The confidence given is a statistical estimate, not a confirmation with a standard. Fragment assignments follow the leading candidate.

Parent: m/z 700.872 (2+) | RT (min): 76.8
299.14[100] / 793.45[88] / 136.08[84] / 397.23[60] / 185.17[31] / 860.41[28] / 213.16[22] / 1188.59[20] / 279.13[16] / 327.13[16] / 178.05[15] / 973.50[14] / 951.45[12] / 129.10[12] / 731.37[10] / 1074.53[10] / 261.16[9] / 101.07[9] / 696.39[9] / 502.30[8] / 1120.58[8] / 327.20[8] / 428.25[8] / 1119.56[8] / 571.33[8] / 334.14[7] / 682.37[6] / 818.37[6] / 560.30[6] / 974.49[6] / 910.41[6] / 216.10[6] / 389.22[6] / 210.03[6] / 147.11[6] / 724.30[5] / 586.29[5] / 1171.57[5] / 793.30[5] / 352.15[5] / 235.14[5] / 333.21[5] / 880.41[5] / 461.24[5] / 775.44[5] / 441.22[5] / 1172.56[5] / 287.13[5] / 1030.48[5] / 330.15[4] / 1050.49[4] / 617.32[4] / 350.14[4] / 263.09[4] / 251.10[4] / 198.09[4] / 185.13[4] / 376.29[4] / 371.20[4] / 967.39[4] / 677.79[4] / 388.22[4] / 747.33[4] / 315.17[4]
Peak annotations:
- 101.07: imm(Q)
- 129.10: y1-H2O
- 147.11: y1
- 185.17: a2
- 213.16: b2
- 261.16: y2
- 315.17: int(VNT)
- 327.20: b3
- 389.22: y3
- 428.25: b4
- 502.30: y4
- 586.29: y10-NH3 2+
- 617.32: y5
- 731.37: y6
- 860.41: y7
- 973.50: y8
- 1074.53: y9
- 1171.57: y10-NH3
- 1188.59: y10
Shortlist:
  IVNTIENDLQNK - 0.99
Molecular formula: C59H101N17O22
Observed mass: 1399.729 Da
Order not fixed by the main ion series: I1-V2

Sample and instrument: The biological source of the sample is Saccharomyces cerevisiae. Conditions of this sample: treatment: anti-FLAG pull-down (bait Xrn1-FLAG); extract: SDS-PAGE in-gel tryptic digest. The digest was prepared with trypsin. Run on Q Exactive, fragmented with HCD.